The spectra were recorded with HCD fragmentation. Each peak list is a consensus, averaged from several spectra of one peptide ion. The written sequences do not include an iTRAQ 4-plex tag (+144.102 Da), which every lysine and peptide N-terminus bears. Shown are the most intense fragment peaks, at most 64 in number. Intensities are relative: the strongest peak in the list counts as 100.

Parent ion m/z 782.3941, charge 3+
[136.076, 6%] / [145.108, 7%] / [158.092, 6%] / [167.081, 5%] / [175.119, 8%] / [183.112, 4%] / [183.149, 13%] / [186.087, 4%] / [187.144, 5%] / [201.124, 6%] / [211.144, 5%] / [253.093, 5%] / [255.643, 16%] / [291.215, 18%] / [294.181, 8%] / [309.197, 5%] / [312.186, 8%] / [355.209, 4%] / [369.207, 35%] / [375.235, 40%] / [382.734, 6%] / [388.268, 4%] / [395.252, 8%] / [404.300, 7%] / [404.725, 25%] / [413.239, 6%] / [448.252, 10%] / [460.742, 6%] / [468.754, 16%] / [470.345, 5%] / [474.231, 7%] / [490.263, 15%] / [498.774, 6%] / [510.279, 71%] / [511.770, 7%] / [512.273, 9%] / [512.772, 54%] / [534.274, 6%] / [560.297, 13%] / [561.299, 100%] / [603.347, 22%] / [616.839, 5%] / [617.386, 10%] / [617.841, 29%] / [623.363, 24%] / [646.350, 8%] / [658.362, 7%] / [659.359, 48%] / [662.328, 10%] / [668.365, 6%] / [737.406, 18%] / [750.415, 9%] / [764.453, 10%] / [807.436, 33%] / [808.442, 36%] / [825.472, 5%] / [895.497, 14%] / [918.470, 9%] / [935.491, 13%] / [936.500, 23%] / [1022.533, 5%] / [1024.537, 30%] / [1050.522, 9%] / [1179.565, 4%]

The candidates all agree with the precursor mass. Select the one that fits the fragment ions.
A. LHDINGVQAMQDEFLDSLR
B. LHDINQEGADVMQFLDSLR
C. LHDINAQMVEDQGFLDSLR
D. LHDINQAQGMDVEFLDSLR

Answer: C
b and y ions with a match: 13 for A, 13 for B, 21 for C and 16 for D.

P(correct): 99%
Marked peaks:
145.108 cleaved tag
158.092 y1-NH3
175.119 y1
183.112 internal-SL-H2O
186.087 internal-NA
201.124 internal-SL
253.093 internal-HD
255.643 b3++
312.186 b4++
369.207 b5++
375.235 y3
395.252 b2
404.725 b6++
468.754 b7++
490.263 y4
510.279 b3
534.274 b8++
603.347 y5
623.363 b4
737.406 b5
750.415 y6
807.436 y7
808.442 b6
935.491 y8
936.500 b7
1050.522 y9
1179.565 y10